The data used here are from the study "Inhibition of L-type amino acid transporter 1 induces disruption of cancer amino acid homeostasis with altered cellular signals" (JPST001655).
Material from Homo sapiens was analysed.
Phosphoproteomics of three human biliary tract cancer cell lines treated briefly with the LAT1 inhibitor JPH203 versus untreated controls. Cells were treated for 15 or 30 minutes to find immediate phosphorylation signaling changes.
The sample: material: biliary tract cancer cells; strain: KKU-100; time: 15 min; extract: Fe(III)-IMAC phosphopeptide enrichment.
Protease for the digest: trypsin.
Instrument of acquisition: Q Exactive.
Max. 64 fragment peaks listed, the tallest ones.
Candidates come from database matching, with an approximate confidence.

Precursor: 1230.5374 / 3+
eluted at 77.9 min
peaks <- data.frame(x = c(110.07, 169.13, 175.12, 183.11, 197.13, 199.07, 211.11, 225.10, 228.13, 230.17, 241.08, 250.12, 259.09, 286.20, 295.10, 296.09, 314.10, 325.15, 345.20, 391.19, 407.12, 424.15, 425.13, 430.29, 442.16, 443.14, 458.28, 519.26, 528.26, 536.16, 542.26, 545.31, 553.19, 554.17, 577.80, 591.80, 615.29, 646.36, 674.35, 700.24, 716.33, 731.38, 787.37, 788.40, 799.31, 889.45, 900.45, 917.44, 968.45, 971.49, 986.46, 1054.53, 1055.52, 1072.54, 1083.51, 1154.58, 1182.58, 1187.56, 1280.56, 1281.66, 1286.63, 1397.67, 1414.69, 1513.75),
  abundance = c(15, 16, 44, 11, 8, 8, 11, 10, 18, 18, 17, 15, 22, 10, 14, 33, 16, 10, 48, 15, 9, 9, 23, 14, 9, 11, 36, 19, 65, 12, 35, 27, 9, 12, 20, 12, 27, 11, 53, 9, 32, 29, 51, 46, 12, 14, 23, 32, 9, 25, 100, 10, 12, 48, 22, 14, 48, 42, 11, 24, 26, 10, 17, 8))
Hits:
  [TMT6plex]-DISEGGES[Phospho]PVVQS[Phospho]DEEEVQVDTALATSHTDR, 0.99
Calculated monoisotopic mass: 3688.5869 Da; Precursor mass error: +0.9 ppm; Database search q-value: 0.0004; From protein: Dysbindin (DTNBP1, Q96EV8); Protein positions: 309-339; Order taken from the database: S8-V10, V11-E17, S27-H28, T29-D30
Peak annotations: y1 = 175.12 | y3 = 391.19 | y5 = 615.29 | y6 = 716.33 | y7 = 787.37 | y8 = 900.45 | y9 = 971.49 | y10 = 1072.54 | y11 = 1187.56 | y12 = 1286.63 | y13 = 1414.69 | y14 = 1513.75 | b1 = 345.20 | b2 = 458.28 | b3 = 545.31 | b4 = 674.35 | b5 = 731.38 | b6 = 788.40 | b7 = 917.44 | b10 = 1280.56 | y10-H2O = 1054.53 | y10-NH3 = 1055.52 | y13-NH3 = 1397.67 | b8-H3PO4 = 986.46 | b9-H3PO4 = 1083.51 | b10-H3PO4 = 1182.58 | b11-H3PO4 = 1281.66 | a2 = 430.29 | a4 = 646.36 | a7 = 889.45 | internal PV-CO = 169.13 | internal PV = 197.13 | internal SH = 225.10 | internal VQ = 228.13 | internal EE-H2O = 241.08 | internal EE = 259.09 | immonium H = 110.07 | whole tag = 230.17